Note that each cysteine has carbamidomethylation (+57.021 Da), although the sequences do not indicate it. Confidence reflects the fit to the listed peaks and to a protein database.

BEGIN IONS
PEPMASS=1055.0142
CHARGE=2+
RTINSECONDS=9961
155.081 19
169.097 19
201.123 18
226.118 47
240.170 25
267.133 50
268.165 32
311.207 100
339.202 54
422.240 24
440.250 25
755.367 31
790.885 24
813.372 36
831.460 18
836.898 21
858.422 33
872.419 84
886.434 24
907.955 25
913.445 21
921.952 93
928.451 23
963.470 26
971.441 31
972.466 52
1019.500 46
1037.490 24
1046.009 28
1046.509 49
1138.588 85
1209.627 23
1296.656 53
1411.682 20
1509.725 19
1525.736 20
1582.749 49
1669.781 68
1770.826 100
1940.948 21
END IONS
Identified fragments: 267.133 y2 | 928.451 y8 | 1138.588 y10 | 1209.627 y11 | 1296.656 y12 | 1411.682 y13 | 1525.736 y14 | 1582.749 y15 | 1669.781 y16 | 1770.826 y17 | 1940.948 y19 | 1019.500 y20(2+) | 169.097 b2 | 226.118 b3 | 339.202 b4 | 440.250 b5 | 813.372 b9 | 971.441 b11 | 1509.725 b16 | 755.367 b16(2+) | 790.885 b17(2+) | 872.419 b18(2+) | 921.952 b19(2+) | 972.466 b20(2+) | 422.240 b5-H2O | 913.445 b19-NH3(2+) | 963.470 b20-H2O(2+) | 311.207 a4 | 1046.009 precursor-H2O(2+) | 1046.509 precursor-NH3(2+) | 155.081 int. PG | 201.123 int. VT | 268.165 int. PGI
Top hit: APGITSGNDSAPLRGDAYVTF
Certainty: high
Could also be: none
Chemical formula: C92H141N25O32
Theoretical neutral mass: 2108.0174 Da
Backbone bonds with an ion: 17 of 20
Observed mass: 2108.014 Da
Specificity: one end was not made by the enzyme
Stretches of unproven order: P12-L13, R14-D16

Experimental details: enzyme=trypsin. MS/MS on Q Exactive, fragmentation by HCD.